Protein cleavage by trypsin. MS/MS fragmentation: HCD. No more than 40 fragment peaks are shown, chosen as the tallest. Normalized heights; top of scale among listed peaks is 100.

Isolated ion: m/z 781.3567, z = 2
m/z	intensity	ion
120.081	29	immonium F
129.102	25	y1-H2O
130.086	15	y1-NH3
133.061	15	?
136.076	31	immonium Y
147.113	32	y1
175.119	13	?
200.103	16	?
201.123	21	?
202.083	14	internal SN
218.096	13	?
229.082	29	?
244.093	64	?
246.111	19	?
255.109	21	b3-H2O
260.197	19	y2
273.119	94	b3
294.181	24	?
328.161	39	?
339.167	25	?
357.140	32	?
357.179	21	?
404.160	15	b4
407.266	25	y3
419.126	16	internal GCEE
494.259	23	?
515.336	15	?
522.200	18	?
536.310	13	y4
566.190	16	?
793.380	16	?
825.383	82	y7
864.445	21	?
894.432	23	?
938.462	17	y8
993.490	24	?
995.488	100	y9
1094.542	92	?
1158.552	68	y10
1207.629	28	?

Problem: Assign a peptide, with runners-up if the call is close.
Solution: ASNMYGIGCEEFLK - high

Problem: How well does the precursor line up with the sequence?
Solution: That is an error of +2.3 ppm, since the calculated m/z is 781.3549.

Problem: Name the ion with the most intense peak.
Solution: You are looking at y9 at m/z 995.488, which corresponds to the last 9 residues (GIGCEEFLK), charge 1+.

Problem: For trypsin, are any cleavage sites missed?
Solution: Zero missed sites.

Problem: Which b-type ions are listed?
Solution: b3 and b4.